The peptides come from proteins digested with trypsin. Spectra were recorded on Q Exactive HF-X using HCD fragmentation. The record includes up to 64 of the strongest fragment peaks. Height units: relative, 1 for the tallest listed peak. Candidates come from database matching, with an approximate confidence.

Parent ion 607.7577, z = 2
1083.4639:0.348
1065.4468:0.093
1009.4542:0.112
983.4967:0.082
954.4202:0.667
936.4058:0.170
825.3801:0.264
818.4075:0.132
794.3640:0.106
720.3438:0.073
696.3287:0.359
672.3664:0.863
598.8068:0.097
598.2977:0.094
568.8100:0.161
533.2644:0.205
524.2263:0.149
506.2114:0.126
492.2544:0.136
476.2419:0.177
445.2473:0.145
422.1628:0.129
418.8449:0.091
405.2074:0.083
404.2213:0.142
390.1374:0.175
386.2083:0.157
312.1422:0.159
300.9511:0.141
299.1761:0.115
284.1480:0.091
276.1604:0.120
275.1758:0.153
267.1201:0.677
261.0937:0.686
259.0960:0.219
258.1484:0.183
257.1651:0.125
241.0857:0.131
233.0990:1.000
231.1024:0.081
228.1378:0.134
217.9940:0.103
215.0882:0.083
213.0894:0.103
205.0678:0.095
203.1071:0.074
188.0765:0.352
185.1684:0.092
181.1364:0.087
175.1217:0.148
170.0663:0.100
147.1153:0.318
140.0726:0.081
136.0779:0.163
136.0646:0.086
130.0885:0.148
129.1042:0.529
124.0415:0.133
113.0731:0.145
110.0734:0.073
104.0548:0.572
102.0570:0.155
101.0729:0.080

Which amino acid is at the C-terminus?
K = lysine.

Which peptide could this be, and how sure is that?
MEEEYEEQK
Match confidence: 0.99

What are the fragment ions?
{"101.0729": "Imm-Q", "102.0570": "Imm-E", "104.0548": "Imm-M", "129.1042": "y1-H2O", "130.0885": "y1-NH3", "136.0779": "Imm-Y", "147.1153": "y1", "231.1024": "EE-CO internal", "233.0990": "a2", "241.0857": "EE-H2O internal", "257.1651": "y2-H2O", "258.1484": "y2-NH3", "259.0960": "EE internal", "261.0937": "b2", "275.1758": "y2", "386.2083": "y3-H2O", "390.1374": "b3", "404.2213": "y3", "422.1628": "EEY internal", "533.2644": "y4", "696.3287": "y5", "825.3801": "y6", "936.4058": "y7-H2O", "954.4202": "y7", "1065.4468": "y8-H2O", "1083.4639": "y8"}